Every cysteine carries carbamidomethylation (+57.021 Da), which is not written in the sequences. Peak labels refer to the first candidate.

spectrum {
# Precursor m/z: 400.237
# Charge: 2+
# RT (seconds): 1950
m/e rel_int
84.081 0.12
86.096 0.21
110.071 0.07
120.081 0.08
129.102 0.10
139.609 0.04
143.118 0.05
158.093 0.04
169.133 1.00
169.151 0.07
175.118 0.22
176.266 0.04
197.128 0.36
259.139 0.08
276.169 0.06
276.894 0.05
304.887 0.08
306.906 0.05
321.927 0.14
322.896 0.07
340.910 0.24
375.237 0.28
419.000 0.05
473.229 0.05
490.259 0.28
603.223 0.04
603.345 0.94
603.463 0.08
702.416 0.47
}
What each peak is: Imm-L/I 86.096, y1-NH3 158.093, a2 169.133, y1 175.118, b2 197.128, y2-NH3 259.139, y2 276.169, y3 375.237, y4-NH3 473.229, y4 490.259, y5 603.345, y6 702.416
First choice: PVIDVTR (0.99)
Modified residues: none
Elemental formula: C35H62N10O11
Calculated mass: 798.4600 Da
Intensity explained: 74%
Precursor neutral mass: 798.459 Da
Cleavage: one end was not made by the enzyme
Order taken from the database: none

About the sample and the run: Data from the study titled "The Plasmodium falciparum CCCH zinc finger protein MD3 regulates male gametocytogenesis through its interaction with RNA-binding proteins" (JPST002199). Sample details: organism: Plasmodium falciparum. Proteins were cut into peptides with trypsin. Ions fragmented via HCD.